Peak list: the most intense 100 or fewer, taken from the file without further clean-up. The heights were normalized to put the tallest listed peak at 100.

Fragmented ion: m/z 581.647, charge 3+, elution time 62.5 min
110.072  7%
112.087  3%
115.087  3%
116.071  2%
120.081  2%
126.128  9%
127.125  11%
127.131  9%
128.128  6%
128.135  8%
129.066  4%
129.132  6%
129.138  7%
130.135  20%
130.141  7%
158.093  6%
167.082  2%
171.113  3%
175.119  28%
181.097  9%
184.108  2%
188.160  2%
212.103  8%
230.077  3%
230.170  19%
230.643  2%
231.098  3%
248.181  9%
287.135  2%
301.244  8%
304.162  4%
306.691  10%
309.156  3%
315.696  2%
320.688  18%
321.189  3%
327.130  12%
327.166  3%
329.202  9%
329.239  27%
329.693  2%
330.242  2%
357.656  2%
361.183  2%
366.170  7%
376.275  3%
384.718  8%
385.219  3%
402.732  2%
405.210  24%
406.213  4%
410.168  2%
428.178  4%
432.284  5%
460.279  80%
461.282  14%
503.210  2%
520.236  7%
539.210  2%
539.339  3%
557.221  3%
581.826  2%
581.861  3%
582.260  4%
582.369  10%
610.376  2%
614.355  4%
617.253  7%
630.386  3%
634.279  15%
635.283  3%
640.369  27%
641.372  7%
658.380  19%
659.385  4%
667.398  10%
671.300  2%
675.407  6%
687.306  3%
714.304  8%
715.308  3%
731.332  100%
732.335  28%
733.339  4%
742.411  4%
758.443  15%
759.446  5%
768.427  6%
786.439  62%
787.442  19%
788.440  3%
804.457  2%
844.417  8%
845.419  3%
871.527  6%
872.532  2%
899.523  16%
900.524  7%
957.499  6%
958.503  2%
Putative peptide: [TMT6plex]-VMPTQLIPNDTER
Confidence in the match: secure
Not ruled out: -
PTMs: a TMT 6/10/11-plex tag on the N-terminus | Elemental formula: C72[13C]4H128N19[15N]O24S | Backbone bonds with an ion: 11 of 12 | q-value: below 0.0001
What each peak is:
731.33  y6
460.28  b2
786.44  b5
175.12  y1
732.34  y6 isotope
329.24  b1
640.37  b4-H2O
405.21  y3
130.14  reporter ion
658.38  b4
230.17  whole tag
787.44  b5 isotope
899.52  b6
634.28  y5
758.44  a5
461.28  b2 isotope
327.13  internal-PND
127.13  reporter ion
126.13  reporter ion
127.13  reporter ion
212.10  internal-PN
714.30  y6-NH3
844.42  y7
128.14  reporter ion
301.24  a1
641.37  b4-H2O isotope
900.52  b6 isotope
520.24  y4
617.25  y5-NH3
366.17  y6++
129.14  reporter ion
130.14  reporter ion
129.13  reporter ion
128.13  reporter ion
768.43  b5-H2O
957.50  y8
158.09  y1-NH3
871.53  a6
759.45  a5 isotope
432.28  a2
733.34  y6 2nd isotope
428.18  internal-PNDT
304.16  y2
406.21  y3 isotope
659.39  b4 isotope
327.17  internal-PTQ
630.39  a4
635.28  y5 isotope
231.10  internal-TE
845.42  y7 isotope
309.16  internal-PTQ-H2O
112.09  immonium R-NH3
788.44  b5 2nd isotope
557.22  internal-PNDTE
230.08  internal-ND
715.31  y6-NH3 isotope
503.21  y4-NH3
958.50  y8 isotope
357.66  y6-NH3++
287.14  y2-NH3
330.24  b1 isotope
872.53  a6 isotope
184.11  internal-PN-CO

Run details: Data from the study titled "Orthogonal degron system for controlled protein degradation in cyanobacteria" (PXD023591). Sampled organism(s): Synechococcus elongatus PCC 7942 = FACHB-805. Recorded for this sample: strain: PCC 7942; method: TMT labelling, nanoLC-MS/MS Q Exactive HF-X, HCD DDA; mixed conditions: uninduced, 2 h induced, 4 h induced degron system (3 replicates each). Protein cleavage by trypsin.